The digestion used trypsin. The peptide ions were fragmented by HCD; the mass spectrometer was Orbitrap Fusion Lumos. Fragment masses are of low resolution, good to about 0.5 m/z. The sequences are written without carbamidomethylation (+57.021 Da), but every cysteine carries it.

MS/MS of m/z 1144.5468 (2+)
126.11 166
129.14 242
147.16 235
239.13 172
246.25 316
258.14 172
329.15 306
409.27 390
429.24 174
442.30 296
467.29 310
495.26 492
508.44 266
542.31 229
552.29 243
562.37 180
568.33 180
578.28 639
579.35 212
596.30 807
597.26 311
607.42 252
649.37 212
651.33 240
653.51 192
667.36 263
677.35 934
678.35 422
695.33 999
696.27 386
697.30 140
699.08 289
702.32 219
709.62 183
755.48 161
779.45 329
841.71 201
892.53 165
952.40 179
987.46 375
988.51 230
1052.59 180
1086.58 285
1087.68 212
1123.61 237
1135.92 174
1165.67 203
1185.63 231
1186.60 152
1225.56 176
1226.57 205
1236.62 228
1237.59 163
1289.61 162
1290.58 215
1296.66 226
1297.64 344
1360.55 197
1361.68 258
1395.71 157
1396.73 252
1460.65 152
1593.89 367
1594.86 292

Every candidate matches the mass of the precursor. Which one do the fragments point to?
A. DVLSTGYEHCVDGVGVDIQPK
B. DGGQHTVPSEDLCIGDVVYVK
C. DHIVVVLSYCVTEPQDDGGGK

The answer is DGGQHTVPSEDLCIGDVVYVK, option B. The b and y ions that match come to 3 for A, 21 for B and 3 for C.

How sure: 0.99
Annotation:
| m/z | ion |
|---|---|
| 129.14 | y1-H2O |
| 147.16 | y1 |
| 246.25 | y2 |
| 409.27 | y3 |
| 467.29 | a5 |
| 495.26 | b5 |
| 508.44 | y4 |
| 562.37 | b11++ |
| 568.33 | a6 |
| 578.28 | b6-H2O |
| 596.30 | b6 |
| 597.26 | b6 13C |
| 607.42 | y5 |
| 667.36 | a7 |
| 677.35 | b7-H2O |
| 678.35 | b7-H2O 13C |
| 695.33 | b7 |
| 696.27 | b7 13C |
| 699.08 | b13++ |
| 755.48 | b14++ |
| 779.45 | y7 |
| 892.53 | y8 |
| 1052.59 | y9 |
| 1123.61 | b11 |
| 1135.92 | prec-H2O++ |
| 1165.67 | y10 |
| 1236.62 | b12 |
| 1237.59 | b12 13C |
| 1396.73 | b13 |
| 1593.89 | y14 |
| 1594.86 | y14 13C |